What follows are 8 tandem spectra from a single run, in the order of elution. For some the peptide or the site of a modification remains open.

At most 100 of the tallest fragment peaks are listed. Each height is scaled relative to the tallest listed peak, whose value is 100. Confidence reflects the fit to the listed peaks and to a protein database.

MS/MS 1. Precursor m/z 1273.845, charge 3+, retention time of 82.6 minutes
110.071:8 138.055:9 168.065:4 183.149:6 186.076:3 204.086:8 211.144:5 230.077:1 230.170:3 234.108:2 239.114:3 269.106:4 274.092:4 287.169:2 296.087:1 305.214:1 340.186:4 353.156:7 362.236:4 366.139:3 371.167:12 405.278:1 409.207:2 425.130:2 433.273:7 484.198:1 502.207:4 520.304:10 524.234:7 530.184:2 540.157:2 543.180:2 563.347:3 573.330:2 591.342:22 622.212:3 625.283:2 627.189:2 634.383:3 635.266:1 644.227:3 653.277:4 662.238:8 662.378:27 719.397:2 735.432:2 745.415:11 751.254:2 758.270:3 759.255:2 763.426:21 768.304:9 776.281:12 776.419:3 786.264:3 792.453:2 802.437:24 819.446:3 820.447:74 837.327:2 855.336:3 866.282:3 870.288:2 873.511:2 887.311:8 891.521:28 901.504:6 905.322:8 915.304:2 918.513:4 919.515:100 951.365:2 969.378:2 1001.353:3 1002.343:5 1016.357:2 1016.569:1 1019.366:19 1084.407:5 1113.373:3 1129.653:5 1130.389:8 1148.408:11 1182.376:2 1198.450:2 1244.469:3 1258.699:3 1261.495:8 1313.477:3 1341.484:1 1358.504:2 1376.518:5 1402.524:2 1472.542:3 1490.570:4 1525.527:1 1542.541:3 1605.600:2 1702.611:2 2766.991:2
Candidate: [+304.2071]-GASAATGVPLES[+79.9663]DEDSNDNDNDLENENC[+57.0215]MHTN
Match confidence: about even
Alternatives: [+304.2071]-GASAATGVPLESDEDS[+79.9663]NDNDNDLENENC[+57.0215]MHTN (about even)
Annotated peaks (first sequence): 110.071 is immonium H, 183.149 is internal PL-28, 211.144 is internal PL, 230.077 is internal ND, 234.108 is y2, 239.114 is internal HT, 269.106 is internal MH, 305.214 is whole tag, 340.186 is internal PLE, 353.156 is y3-18, 362.236 is b1, 371.167 is y3, 405.278 is a2, 433.273 is b2, 484.198 is y4-18, 502.207 is y4, 520.304 is b3, 530.184 is internal C[+57.0215]MHT, 543.180 is internal NC[+57.0215]MH, 563.347 is a4, 573.330 is b4-18, 591.342 is b4, 622.212 is internal PLES[+79.9663]D, 634.383 is a5, 644.227 is y5-18, 662.238 is y5, 662.378 is b5, 735.432 is a6, 745.415 is b6-18, 751.254 is internal PLES[+79.9663]DE, 758.270 is y6-18, 759.255 is y6-17, 763.426 is b6, 776.281 is y6, 792.453 is a7, 802.437 is b7-18, 820.447 is b7, 887.311 is y7-18, 891.521 is a8, 901.504 is b8-18, 905.322 is y7, 919.515 is b8, 1001.353 is y8-18, 1002.343 is y8-17, 1016.569 is b9, 1019.366 is y8, 1129.653 is b10, 1130.389 is y9-18, 1148.408 is y9, 1244.469 is y10-17, 1258.699 is b11, 1261.495 is y10, 1358.504 is y11-18, 1376.518 is y11, 1472.542 is y12-18, 1490.570 is y12, 1605.600 is y13, 1702.611 is y14-17

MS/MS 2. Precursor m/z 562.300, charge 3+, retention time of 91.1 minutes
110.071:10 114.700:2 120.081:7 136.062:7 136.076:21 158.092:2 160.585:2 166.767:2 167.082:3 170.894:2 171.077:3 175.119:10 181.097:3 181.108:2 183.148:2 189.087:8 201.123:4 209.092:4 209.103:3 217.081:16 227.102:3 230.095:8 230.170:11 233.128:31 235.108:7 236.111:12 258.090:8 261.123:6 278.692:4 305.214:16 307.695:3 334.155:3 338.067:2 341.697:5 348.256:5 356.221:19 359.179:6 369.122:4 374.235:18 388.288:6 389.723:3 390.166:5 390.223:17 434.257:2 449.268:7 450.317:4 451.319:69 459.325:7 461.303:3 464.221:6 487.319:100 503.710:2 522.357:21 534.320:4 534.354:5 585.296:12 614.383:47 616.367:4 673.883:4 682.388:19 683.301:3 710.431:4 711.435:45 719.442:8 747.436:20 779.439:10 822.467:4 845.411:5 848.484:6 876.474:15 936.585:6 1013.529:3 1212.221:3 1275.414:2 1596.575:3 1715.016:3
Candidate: [+304.2071]-S[+79.9663]LPYEPYK[+304.2071]
Match confidence: almost certain
Alternatives: none
Theoretical neutral mass: 1683.8770 Da
Matched intensity: 55%
Order taken from the database: S1-L2, P3-Y4
Annotated peaks: 136.076 is immonium Y, 209.092 is internal EP-18, 227.102 is internal EP, 233.128 is internal PY-28, 261.123 is internal PY, 305.214 is whole tag, 307.695 is y2^2+, 356.221 is y3^2+, 390.166 is internal PYE, 451.319 is y1, 487.319 is b2-98, 585.296 is b2, 614.383 is y2, 711.435 is y3, 747.436 is b4-98, 822.467 is y4-18, 845.411 is b4, 876.474 is b5-98

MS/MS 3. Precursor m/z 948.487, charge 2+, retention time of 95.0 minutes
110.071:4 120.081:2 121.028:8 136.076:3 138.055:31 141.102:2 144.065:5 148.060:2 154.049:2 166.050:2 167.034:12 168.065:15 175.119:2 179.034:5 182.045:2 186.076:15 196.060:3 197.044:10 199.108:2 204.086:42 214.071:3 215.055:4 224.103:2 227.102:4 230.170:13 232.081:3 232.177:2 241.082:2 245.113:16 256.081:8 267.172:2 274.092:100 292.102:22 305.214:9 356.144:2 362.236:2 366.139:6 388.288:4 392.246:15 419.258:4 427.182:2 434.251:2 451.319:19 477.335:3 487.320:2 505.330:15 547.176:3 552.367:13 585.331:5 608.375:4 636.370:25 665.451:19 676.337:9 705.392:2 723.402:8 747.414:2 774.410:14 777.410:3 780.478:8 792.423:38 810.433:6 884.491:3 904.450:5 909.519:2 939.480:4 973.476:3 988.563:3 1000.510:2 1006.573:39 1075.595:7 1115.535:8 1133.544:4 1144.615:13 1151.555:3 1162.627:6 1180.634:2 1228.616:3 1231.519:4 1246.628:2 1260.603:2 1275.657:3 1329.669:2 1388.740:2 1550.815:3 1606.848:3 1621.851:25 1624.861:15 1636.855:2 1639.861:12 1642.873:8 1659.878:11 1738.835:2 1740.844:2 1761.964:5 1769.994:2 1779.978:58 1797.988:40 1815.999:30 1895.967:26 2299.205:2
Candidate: [+304.2071]-SLMSS[+79.9663]PEDLTK[+304.2071]
Match confidence: almost certain
Alternatives: none
Theoretical neutral mass: 1894.9608 Da
Matched intensity: 29%
Order taken from the database: none
Annotated peaks: 305.214 is whole tag, 392.246 is b1, 451.319 is y1, 477.335 is a2, 487.320 is b2-18, 505.330 is b2, 552.367 is y2, 608.375 is a3, 636.370 is b3, 665.451 is y3, 705.392 is b4-18, 723.402 is b4, 780.478 is y4, 792.423 is b5-98, 909.519 is y5, 939.480 is precursor-18^2+, 988.563 is y6-18, 1006.573 is y6, 1075.595 is y7-98, 1133.544 is b8-98, 1162.627 is y8-98, 1231.519 is b8, 1246.628 is b9-98, 1260.603 is y8, 1895.967 is precursor

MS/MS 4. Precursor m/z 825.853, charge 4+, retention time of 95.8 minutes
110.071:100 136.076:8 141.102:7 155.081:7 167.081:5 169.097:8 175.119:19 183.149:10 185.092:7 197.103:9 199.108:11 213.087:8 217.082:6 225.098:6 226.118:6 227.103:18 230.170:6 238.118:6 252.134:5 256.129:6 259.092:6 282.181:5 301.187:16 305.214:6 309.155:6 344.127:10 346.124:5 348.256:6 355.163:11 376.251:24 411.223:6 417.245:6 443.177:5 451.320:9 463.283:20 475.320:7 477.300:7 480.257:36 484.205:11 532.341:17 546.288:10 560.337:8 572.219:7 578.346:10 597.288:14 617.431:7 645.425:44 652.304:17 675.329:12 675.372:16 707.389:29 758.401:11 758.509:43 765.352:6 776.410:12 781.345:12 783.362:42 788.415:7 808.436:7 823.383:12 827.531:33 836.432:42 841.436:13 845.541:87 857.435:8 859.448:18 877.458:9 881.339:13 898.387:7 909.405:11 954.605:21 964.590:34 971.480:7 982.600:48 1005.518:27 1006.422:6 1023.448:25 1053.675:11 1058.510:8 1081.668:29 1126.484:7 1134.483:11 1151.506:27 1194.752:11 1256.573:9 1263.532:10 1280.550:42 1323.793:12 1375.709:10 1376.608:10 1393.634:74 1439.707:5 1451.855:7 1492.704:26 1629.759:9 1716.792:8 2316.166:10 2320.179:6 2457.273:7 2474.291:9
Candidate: [+304.2071]-ATTEEPETDEVDQVS[+79.9663]ESNS[+79.9663]IEELER
Match confidence: more likely than not
Alternatives: [+304.2071]-ATTEEPETDEVDQVSES[+79.9663]NS[+79.9663]IEELER (less likely); [+304.2071]-ATTEEPET[+79.9663]DEVDQVSESNS[+79.9663]IEELER (less likely)
Annotated peaks (first sequence): 175.119 is y1, 305.214 is whole tag, 348.256 is a1, 376.251 is b1, 417.245 is y3, 477.300 is b2, 546.288 is y4, 560.337 is b3-18, 578.346 is b3, 675.329 is y5, 707.389 is b4, 788.415 is y6, 808.436 is a5, 836.432 is b5, 857.435 is y7-98, 898.387 is y15-98^2+, 971.480 is y8-98, 1058.510 is y9-98
Another precursor seems to contribute: [+304.2071]-AVGLISHVLEQNQEGDAAYR/3 at m/z 825.43, with 475.320 is b2, 480.257 is y4, 532.341 is b3, 645.425 is b4, 652.304 is y6, 758.509 is b5, 781.345 is y7, 845.541 is b6, 909.405 is y8, 982.600 is b7, 1023.448 is y9, 1081.668 is b8, 1151.506 is y10, 1194.752 is b9, 1280.550 is y11, 1323.793 is b10, 1393.634 is y12, 1451.855 is b11, 1492.704 is y13, 1629.759 is y14, 1716.792 is y15

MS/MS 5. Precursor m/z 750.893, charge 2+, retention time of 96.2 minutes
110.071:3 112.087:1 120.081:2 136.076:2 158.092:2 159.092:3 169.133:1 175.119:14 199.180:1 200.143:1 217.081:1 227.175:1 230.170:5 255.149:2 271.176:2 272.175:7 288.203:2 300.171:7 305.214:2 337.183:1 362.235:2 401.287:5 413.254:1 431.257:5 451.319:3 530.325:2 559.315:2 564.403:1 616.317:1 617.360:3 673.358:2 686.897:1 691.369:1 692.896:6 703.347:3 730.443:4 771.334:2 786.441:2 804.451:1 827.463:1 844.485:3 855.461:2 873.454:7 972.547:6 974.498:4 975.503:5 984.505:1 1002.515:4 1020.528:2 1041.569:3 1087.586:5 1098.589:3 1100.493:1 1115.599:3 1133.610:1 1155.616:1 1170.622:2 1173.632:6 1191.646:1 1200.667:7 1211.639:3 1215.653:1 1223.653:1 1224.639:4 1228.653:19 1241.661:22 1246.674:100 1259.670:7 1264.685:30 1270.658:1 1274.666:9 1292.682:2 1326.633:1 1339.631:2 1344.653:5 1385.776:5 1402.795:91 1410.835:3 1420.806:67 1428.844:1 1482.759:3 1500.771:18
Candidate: [+304.2071]-GS[+79.9663]QNLSELLR
Match confidence: highly likely
Alternatives: none
Theoretical neutral mass: 1499.7670 Da
Matched intensity: 16%
Order taken from the database: none
Annotated peaks: 112.087 is immonium R-17, 158.092 is y1-17, 175.119 is y1, 271.176 is y2-17, 288.203 is y2, 305.214 is whole tag, 362.235 is b1, 401.287 is y3, 431.257 is b2-98, 530.325 is y4, 559.315 is b3-98, 617.360 is y5, 673.358 is b4-98, 730.443 is y6, 771.334 is b4, 786.441 is b5-98, 827.463 is y7-17, 844.485 is y7, 972.547 is y8, 1002.515 is b7-98, 1041.569 is y9-98, 1100.493 is b7, 1115.599 is b8-98, 1500.771 is precursor

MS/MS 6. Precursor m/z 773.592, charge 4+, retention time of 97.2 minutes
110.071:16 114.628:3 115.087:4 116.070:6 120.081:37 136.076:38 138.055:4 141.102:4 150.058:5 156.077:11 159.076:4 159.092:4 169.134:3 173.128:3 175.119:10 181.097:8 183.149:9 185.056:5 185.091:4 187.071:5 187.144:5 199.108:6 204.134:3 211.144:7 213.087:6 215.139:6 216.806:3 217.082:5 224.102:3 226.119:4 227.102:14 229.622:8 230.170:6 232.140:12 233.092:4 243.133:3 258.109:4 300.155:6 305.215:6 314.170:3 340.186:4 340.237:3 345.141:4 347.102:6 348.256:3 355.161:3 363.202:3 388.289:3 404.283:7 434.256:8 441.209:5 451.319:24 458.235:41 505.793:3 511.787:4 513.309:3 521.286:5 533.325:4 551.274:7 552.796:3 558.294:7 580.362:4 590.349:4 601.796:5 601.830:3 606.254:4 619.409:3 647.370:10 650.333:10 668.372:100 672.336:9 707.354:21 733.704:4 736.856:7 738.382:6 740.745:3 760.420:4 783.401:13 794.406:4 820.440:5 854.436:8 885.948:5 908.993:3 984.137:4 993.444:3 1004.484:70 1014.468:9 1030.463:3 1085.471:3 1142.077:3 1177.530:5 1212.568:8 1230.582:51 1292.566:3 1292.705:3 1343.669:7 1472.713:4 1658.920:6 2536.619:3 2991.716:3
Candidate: [+304.2071]-ESEGIS[+79.9663]DPELEQTDYC[+57.0215]ADPLPEGR
Match confidence: almost certain
Alternatives: none
Theoretical neutral mass: 3090.3338 Da
Matched intensity: 62%
Order taken from the database: S6-T13, P19-L20
Annotated peaks: 136.076 is immonium Y, 159.076 is internal EG-28, 175.119 is y1, 181.097 is y3^2+, 183.149 is internal PL-28, 185.091 is internal DP-28, 187.071 is internal EG, 199.108 is internal PE-28, 211.144 is internal PL, 213.087 is internal DP, 215.139 is internal EL-28, 217.082 is internal SE, 227.102 is internal PE, 229.622 is y4^2+, 232.140 is y2, 243.133 is internal EL, 258.109 is internal EQ, 300.155 is internal EGI, 305.215 is whole tag, 340.186 is internal PEL, 345.141 is internal QTD, 347.102 is internal C[+57.0215]AD, 434.256 is b1, 441.209 is y4-17, 458.235 is y4, 521.286 is b2, 650.333 is b3, 668.372 is y6, 707.354 is b4, 783.401 is y7, 820.440 is b5, 854.436 is y8, 1004.484 is b7-98, 1014.468 is y9, 1177.530 is y10, 1230.582 is b9-98, 1292.566 is y11, 1343.669 is b10-98, 1472.713 is b11-98

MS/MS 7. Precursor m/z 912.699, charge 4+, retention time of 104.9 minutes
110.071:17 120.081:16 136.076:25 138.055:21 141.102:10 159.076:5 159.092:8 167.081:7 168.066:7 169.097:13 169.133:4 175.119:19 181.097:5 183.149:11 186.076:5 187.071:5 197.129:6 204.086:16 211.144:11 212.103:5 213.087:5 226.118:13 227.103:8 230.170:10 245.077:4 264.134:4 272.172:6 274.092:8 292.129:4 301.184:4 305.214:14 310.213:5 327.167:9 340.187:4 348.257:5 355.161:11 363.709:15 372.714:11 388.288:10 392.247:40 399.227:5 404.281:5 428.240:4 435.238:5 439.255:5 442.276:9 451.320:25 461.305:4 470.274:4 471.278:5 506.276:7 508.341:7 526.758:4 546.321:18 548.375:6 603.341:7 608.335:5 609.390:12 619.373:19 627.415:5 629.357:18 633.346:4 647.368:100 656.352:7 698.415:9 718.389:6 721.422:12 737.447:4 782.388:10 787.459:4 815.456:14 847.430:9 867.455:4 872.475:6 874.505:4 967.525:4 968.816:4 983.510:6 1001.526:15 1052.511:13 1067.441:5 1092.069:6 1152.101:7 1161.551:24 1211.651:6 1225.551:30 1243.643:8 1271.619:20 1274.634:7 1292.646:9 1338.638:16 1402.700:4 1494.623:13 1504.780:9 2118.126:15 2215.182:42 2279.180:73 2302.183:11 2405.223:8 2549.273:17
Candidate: [+304.2071]-SPGTPAGEGSGS[+79.9663]PPK[+304.2071]WQIGEQEFEALM[+15.9949]R
Match confidence: more likely than not
Alternatives: [+304.2071]-SPGTPAGEGS[+79.9663]GSPPK[+304.2071]WQIGEQEFEALM[+15.9949]R (less likely)
Annotated peaks (first sequence): 120.081 is immonium F, 159.092 is immonium W, 175.119 is y1, 226.118 is internal PAG, 305.214 is whole tag, 327.167 is internal GTPA, 355.161 is internal PAGE, 392.247 is b1, 435.238 is y3, 442.276 is y4-64, 461.305 is a2, 506.276 is y4, 546.321 is b3, 619.373 is a4, 627.415 is internal PPK[+304.2071], 629.357 is b4-18, 647.368 is b4, 718.389 is y6-64, 782.388 is y6, 787.459 is a6, 815.456 is b6, 847.430 is y7-64, 872.475 is b7, 983.510 is b8-18, 1001.526 is b8, 1161.551 is y10-64, 1225.551 is y10, 1271.619 is b12-98, 1274.634 is y11-64, 1338.638 is y11, 1402.700 is y12-64, 2118.126 is y15-64, 2215.182 is y16-64, 2279.180 is y16, 2405.223 is b18-18, 2549.273 is y20-98

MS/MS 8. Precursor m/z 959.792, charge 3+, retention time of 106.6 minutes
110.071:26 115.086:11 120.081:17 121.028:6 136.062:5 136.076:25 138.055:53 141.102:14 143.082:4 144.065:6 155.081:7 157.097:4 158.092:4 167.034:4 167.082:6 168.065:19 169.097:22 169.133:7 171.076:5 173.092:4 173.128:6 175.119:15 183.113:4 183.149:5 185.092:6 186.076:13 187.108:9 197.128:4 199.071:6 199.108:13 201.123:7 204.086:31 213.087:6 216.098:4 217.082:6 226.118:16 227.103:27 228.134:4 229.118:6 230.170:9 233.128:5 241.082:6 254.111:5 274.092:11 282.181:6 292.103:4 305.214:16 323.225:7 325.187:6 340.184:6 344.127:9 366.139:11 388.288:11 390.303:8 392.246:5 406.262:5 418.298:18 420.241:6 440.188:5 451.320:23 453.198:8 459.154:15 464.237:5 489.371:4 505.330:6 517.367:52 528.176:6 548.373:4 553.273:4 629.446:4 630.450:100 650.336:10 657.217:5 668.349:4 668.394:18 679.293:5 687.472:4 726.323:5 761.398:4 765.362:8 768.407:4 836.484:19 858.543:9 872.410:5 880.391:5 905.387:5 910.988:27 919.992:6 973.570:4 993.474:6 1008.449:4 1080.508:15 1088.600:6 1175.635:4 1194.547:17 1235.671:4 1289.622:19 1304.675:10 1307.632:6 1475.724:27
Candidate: [+304.2071]-LVLPMDDSEPALNSLDDTRHS[+79.9663]PA
Match confidence: highly likely
Alternatives: [+304.2071]-LVLPMDDSEPALNSLDDT[+79.9663]RHSPA (less likely)
Theoretical neutral mass: 2876.3588 Da
Matched intensity: 38%
Order taken from the database: P4-M5, P10-S21, P22-A23
Annotated peaks (first sequence): 110.071 is immonium H, 169.097 is y2-18, 187.108 is y2, 282.181 is internal PAL, 305.214 is whole tag, 344.127 is internal PMD, 390.303 is a1, 418.298 is b1, 459.154 is internal PMDD, 489.371 is a2, 517.367 is b2, 630.450 is b3, 650.336 is y6-98, 765.362 is y7-98, 858.543 is b5, 880.391 is y8-98, 973.570 is b6, 993.474 is y9-98, 1080.508 is y10-98, 1088.600 is b7, 1175.635 is b8, 1194.547 is y11-98, 1304.675 is b9, 1307.632 is y12-98, 1475.724 is y14-98

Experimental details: The sample was prepared from Rattus norvegicus. Experimental condition: material: hippocampus; time: young adult (8 weeks old at start); extract: phosphopeptide enrichment; tmt mix: ethanol gavage and water gavage rats; fraction: 3. enzyme=trypsin. Acquired on Q Exactive HF.